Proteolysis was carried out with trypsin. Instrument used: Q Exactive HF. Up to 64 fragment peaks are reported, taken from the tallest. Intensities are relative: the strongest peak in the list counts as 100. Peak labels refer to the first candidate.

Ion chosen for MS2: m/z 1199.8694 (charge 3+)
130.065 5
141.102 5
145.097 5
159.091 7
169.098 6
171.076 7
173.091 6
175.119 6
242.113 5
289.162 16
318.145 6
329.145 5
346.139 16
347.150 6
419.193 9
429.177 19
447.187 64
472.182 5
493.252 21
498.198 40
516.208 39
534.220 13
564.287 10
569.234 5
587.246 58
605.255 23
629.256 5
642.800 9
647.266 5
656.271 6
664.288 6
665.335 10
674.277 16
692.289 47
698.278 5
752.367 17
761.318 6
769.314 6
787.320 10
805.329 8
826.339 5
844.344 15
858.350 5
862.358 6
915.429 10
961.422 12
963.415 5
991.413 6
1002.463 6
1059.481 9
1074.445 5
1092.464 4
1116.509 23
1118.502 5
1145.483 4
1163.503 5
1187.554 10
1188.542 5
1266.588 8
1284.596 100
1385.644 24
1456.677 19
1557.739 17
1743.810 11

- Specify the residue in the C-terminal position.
  Arginine, written R.

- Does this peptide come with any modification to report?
  Yes, it carries cyclisation to pyroglutamate on the N-terminus.

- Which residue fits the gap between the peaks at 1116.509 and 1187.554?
  The gap equals 71.045 and corresponds to alanine (A), which has a residue mass of 71.037.

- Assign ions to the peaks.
  175.12 -> y1 +R, 289.16 -> y3 +GG, 493.25 -> y5 +GF, 564.29 -> y6 +A, 665.34 -> y7 +T, 752.37 -> y8 +S, 915.43 -> y9 +Y, 1002.46 -> y10 +S, 1059.48 -> y11 +G, 1116.51 -> y12 +G, 1187.55 -> y13 +A, 1284.60 -> y14 +P, 642.80 -> y14 2+, 1385.64 -> y15 +T, 1456.68 -> y16 +A, 1557.74 -> y17 +T, 1743.81 -> y18 +W, 346.14 -> b3 +[-17.0265]-QYA, 447.19 -> b4 +T, 534.22 -> b5 +S, 605.26 -> b6 +A, 692.29 -> b7 +S, 1266.59 -> y14-H2O, 429.18 -> b4-H2O, 516.21 -> b5-H2O, 587.25 -> b6-H2O, 674.28 -> b7-H2O, 862.36 -> b9-H2O, 961.42 -> b10-H2O, 318.15 -> a3, 419.19 -> a4, 141.10 -> int AP-CO, 145.10 -> int AT-CO, 169.10 -> int AP, 173.09 -> int AT, 159.09 -> imm W

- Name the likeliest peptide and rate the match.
  [-17.0265]-QYATSASSTVAPSSSSGGSSAWTATPAGGSYSTAGFGGR
How sure: confident

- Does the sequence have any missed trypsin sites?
  No missed cleavages.

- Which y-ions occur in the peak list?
  y1, y3, y5, y6, y7, y8, y9, y10, y11, y12, y13, y14, y15, y16, y17 and y18.

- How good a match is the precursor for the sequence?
  Error -1.8 ppm vs. calculated m/z 1199.8715.

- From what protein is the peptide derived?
  Allergen, putative (AFUA_3G02940, Q4WF99, Aspergillus fumigatus), residues 28 to 66.